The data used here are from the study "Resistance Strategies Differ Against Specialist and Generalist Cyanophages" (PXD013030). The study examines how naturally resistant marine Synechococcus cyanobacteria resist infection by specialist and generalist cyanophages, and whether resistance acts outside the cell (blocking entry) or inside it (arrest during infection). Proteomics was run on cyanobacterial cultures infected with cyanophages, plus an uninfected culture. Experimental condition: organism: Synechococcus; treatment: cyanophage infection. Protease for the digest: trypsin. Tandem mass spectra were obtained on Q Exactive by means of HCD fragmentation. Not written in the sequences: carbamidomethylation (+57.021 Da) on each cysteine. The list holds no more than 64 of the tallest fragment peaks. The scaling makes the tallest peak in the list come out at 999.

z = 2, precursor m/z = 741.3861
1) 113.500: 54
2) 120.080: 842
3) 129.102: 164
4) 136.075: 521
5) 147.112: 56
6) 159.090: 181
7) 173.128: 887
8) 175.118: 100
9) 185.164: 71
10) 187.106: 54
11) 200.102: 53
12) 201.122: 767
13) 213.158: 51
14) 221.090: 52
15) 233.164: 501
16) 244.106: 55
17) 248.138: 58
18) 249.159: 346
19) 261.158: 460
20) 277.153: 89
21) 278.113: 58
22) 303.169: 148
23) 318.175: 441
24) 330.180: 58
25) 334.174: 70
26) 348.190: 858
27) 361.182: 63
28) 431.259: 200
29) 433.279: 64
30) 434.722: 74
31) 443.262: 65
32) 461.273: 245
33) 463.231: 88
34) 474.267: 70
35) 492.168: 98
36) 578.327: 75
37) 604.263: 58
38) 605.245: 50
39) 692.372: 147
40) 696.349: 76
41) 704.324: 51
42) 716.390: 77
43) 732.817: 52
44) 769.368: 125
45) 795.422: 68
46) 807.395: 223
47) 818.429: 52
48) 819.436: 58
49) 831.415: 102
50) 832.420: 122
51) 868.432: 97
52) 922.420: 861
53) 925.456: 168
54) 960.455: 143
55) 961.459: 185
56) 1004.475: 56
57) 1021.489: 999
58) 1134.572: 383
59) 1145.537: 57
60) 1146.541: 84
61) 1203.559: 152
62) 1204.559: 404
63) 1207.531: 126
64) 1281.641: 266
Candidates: {"SIFLVDDNFIGNK": "near certain"}
Monoisotopic mass: 1480.7562 Da
Mass error: +1.0 ppm
Bond coverage: 10 of 12
Precursor neutral mass: 1480.758 Da
Marked peaks: 147.112 [y1], 318.175 [y3], 431.259 [y4], 578.327 [y5], 692.372 [y6], 807.395 [y7], 922.420 [y8], 1021.489 [y9], 1134.572 [y10], 1281.641 [y11], 201.122 [b2], 348.190 [b3], 461.273 [b4], 129.102 [y1-H2O], 330.180 [b3-H2O], 443.262 [b4-H2O], 173.128 [a2], 433.279 [a4], 185.164 [internal-LV-CO], 213.158 [internal-LV], 233.164 [internal-IF-CO], 261.158 [internal-IF], 492.168 [internal-DDNF], 120.080 [imm(F)]